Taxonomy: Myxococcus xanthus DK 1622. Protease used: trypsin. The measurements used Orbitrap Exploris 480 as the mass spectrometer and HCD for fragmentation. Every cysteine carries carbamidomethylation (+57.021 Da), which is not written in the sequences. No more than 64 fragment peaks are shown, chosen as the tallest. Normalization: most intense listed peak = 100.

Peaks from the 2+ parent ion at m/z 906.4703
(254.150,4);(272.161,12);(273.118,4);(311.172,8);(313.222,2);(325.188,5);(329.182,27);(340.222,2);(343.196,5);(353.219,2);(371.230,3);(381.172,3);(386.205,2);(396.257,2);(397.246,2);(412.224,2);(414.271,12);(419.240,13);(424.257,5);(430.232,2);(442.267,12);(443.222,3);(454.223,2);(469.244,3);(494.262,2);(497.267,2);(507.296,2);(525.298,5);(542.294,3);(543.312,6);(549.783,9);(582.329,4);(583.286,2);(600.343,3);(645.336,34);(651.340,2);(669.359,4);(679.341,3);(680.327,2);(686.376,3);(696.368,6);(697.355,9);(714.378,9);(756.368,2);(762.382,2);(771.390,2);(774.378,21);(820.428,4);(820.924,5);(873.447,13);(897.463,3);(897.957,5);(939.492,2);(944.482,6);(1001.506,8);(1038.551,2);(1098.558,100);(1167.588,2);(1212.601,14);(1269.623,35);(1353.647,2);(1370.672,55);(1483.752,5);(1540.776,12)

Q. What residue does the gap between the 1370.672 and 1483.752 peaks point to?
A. The gap comes to 113.080. The residue that fits is leucine or isoleucine (L/I), residue mass 113.084.

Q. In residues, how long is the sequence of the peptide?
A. It contains 18 residues.

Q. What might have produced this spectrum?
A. TAVGITGNPGAVEPEPFR, probability 99%

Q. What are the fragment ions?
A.
b3-H2O	254.150
b3	272.161
internal TGN	273.118
b4-H2O	311.172
internal PGAV	325.188
b4	329.182
internal VGIT	371.230
internal ITGN	386.205
a5	414.271
y3	419.240
b5-H2O	424.257
b5	442.267
b6-H2O	525.298
b6	543.312
y10++	549.783
b7-H2O	582.329
y5	645.336
b8-H2O	696.368
b8-NH3	697.355
b8	714.378
y6-H2O	756.368
y15-NH3++	762.382
y6	774.378
y16++	820.428
y16++ 13C	820.924
y7	873.447
prec-H2O++	897.463
prec-NH3++	897.957
b11	939.492
y8	944.482
y9	1001.506
b12	1038.551
y10	1098.558
y11	1212.601
y12	1269.623
y13-NH3	1353.647
y13	1370.672
y14	1483.752
y15	1540.776